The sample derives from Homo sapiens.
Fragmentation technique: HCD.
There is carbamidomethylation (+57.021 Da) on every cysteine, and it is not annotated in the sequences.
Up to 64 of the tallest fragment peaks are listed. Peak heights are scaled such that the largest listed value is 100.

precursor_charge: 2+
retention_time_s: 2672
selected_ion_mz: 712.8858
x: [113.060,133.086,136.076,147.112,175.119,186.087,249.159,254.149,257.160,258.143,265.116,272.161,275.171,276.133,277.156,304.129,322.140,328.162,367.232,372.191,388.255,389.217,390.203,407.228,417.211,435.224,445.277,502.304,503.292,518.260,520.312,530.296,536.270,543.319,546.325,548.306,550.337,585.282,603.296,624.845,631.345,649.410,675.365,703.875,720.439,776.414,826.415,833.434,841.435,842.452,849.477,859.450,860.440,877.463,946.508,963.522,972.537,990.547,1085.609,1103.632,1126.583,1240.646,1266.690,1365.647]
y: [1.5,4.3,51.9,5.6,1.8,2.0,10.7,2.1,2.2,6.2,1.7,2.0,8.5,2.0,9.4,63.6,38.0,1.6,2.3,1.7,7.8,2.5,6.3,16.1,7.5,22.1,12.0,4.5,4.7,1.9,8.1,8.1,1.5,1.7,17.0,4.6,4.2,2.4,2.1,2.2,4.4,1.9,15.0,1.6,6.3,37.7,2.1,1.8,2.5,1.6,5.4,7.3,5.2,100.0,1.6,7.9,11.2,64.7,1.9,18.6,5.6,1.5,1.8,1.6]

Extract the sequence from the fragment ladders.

From precursor m/z 712.8858 and charge 2+, the neutral mass comes to 1423.757 Da.

From a start of water plus a proton (19.018), the y ions read from the C-terminal end:
y1 147.112: +128.094 = K
y2 275.171: +128.059 = Q
y3 388.255: +113.084 = L/I
y4 445.277: +57.022 = G
y5 546.325: +101.048 = T
y6 675.365: +129.040 = E
y7 776.414: +101.049 = T
y8 877.463: +101.049 = T
y9 990.547: +113.084 = L/I
y10 1103.632: +113.085 = L/I
y11 1266.690: +163.058 = Y
Gap between the last y ion and the whole peptide (MH+): 158.07 = a gap that fits A + S, or G + T (order open)

b series, read from the N-terminus, starting from a proton (1.007):
b 322.140: +321.133 = a gap, not read here
b 435.224: +113.084 = L/I
b 548.306: +113.082 = L/I

That gives <158.07>YLLTTETGLQK; these steps do not settle the rest. Leu and Ile weigh the same, so both are written L.

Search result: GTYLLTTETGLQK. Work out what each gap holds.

158.07: GT, 158.069 by calculation
Calculated mass 1423.756 Da; observed 1423.757 Da.

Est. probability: 0.99
Interpreted peaks: 877.46 = y8; 990.55 = y9; 304.13 = b3-H2O; 136.08 = Y immonium; 322.14 = b3; 776.41 = y7; 435.22 = b4; 1103.63 = y10; 546.33 = y5; 407.23 = a4; 675.37 = y6; 445.28 = y4; 972.54 = y9-H2O; 249.16 = int(YL-CO); 277.16 = int(YL); 275.17 = y2; 520.31 = a5; 530.30 = b5-H2O; 388.26 = y3; 417.21 = b4-H2O; 859.45 = y8-H2O; 258.14 = y2-NH3; 147.11 = y1; 860.44 = y8-NH3; 548.31 = b5; 631.35 = b6-H2O; 624.85 = y11-H2O++; 257.16 = y2-H2O; 254.15 = int(TGL-H2O); 272.16 = int(TGL); 1085.61 = y10-H2O; 1266.69 = y11; 265.12 = int(TY); 703.88 = prec-H2O++